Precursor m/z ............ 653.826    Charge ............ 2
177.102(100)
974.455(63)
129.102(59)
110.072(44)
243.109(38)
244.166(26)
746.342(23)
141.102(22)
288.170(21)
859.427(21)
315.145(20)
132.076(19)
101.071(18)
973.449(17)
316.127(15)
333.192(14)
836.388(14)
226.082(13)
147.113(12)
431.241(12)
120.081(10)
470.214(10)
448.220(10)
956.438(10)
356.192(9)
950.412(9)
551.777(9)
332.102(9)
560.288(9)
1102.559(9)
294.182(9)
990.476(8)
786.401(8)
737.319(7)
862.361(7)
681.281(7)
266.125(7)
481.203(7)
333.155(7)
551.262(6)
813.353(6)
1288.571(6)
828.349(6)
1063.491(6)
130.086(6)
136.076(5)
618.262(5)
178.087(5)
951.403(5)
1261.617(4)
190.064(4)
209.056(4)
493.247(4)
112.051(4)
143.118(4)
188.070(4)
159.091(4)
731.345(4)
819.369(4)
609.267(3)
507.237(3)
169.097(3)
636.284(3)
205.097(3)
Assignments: 147.11 [y1 +K]; 294.18 [y2 +F]; 431.24 [y3 +H]; 560.29 [y4 +E]; 746.34 [y6 +GE]; 859.43 [y7 +L]; 974.46 [y8 +D]; 1102.56 [y9 +K]; 551.78 [y9^2]; 205.10 [b1 +[+57.0215]-F]; 333.19 [b2 +K]; 448.22 [b3 +D]; 507.24 [b8^2]; 129.10 [y1-H2O]; 130.09 [y1-NH3]; 956.44 [y8-H2O]; 177.10 [a1]; 110.07 [immonium H]; 120.08 [immonium F]
Ranking:
- [+57.0215]-FKDLGEEHFK | 80%

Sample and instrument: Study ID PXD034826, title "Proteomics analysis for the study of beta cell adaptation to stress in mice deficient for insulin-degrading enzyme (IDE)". Sample organism: Mus musculus. Sample details: strain: NOD; material: pancreatic islets. The protease used was trypsin. Recorded on timsTOF. Multiply charged fragments may be listed at their singly charged m/z, since the data were charge-deconvoluted.